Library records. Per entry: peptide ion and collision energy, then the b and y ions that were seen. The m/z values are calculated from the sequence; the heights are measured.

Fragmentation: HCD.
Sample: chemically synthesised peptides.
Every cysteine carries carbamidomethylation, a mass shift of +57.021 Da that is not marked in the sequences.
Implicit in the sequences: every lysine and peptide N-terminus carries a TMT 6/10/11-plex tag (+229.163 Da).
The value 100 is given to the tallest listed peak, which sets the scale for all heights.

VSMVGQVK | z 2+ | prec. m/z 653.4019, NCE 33
329.239 70 b1
376.276 64 y1
416.271 34 b2
475.344 27 y2
547.311 47 b3
603.403 13 y3
646.380 55 b4
660.424 83 y4
703.401 18 b5
759.493 35 y5
831.460 40 b6
890.533 22 y6
930.528 31 b7
977.565 100 y7

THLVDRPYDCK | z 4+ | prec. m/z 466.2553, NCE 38
234.642 26 b2 2+
291.184 7 b3 2+
317.857 1 b6 3+
331.218 35 b1
340.718 2 b4 2+
376.276 16 y1
398.232 3 b5 2+
442.905 2 b9 3+
456.228 10 y5 2+
468.277 100 b2
476.282 2 b6 2+
511.268 2 y10 3+
534.279 30 y6 2+
536.306 32 y2
581.361 7 b3
591.792 42 y7 2+
641.327 89 y8 2+
651.333 9 y3
663.854 9 b9 2+
697.869 22 y9 2+
814.397 3 y4
911.449 11 y5

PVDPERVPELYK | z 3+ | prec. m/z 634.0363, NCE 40
376.276 23 y1
426.291 13 b2
439.763 2 y5 2+
462.261 12 b6 2+
489.297 1 y6 2+
539.339 19 y2
541.318 100 b3
567.348 10 y7 2+
624.843 4 b9 2+
631.869 1 y8 2+
638.371 4 b4
652.423 17 y3
680.395 97 y9 2+
737.909 1 y10 2+
767.414 6 b5
781.466 6 y4
787.443 1 y11 2+
878.518 46 y5
923.515 1 b6
977.587 10 y6

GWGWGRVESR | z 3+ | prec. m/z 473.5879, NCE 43
175.119 49 y1
262.151 100 y2
287.192 33 b1
323.685 2 y5 2+
352.196 4 y6 2+
391.194 21 y3
465.251 18 b6 2+
473.271 31 b2
473.746 9 y8 2+
490.262 28 y4
514.785 2 b7 2+
530.292 64 b3
566.786 5 y9 2+
579.306 6 b8 2+
703.385 1 y6
716.372 7 b4
773.393 6 b5

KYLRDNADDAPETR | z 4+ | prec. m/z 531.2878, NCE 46
175.119 66 y1
251.635 19 y4 2+
276.167 98 y2
294.218 7 b1 2+
340.564 10 b4 3+
375.749 19 b2 2+
378.906 29 b5 3+
405.209 23 y3
416.920 7 b6 3+
432.291 23 b3 2+
440.599 2 b7 3+
478.942 44 b8 3+
502.262 56 y4
510.342 3 b4 2+
517.284 100 b9 3+
540.963 18 b10 3+
567.855 14 b5 2+
573.299 77 y5
624.877 4 b6 2+
688.326 24 y6
717.909 16 b8 2+
775.422 66 b9 2+
803.353 8 y7
810.941 10 b10 2+
874.390 6 y8
988.433 7 y9

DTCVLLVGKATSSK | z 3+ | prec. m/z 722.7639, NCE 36
345.197 10 b1
376.276 11 y1
446.245 4 b2
463.308 4 y2
540.345 5 y6 2+
550.340 8 y3
568.856 18 y7 2+
606.275 8 b3
618.390 13 y8 2+
651.387 11 y4
674.932 9 y9 2+
705.344 13 b4
722.425 100 y5
722.934 36 b9 2+
731.474 8 y10 2+
758.452 7 b10 2+
781.008 4 y11 2+
808.976 3 b11 2+
818.428 19 b5
852.492 3 b12 2+
861.023 4 y12 2+
896.008 2 b13 2+
911.547 8 y13 2+
931.512 16 b6
1030.580 10 b7
1079.682 3 y6
1087.602 2 b8
1136.704 10 y7
1235.772 4 y8
1348.856 3 y9

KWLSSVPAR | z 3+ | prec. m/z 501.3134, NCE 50
175.119 100 y1
246.156 6 y2
294.218 26 b1 2+
343.209 37 y3
387.257 31 b2 2+
442.277 8 y4
443.799 33 b3 2+
487.315 37 b4 2+
529.309 8 y5
530.831 13 b5 2+
587.428 14 b1
616.341 20 y6
729.425 12 y7
773.507 6 b2
886.591 4 b3
915.505 10 y8
973.624 3 b4
1060.656 1 b5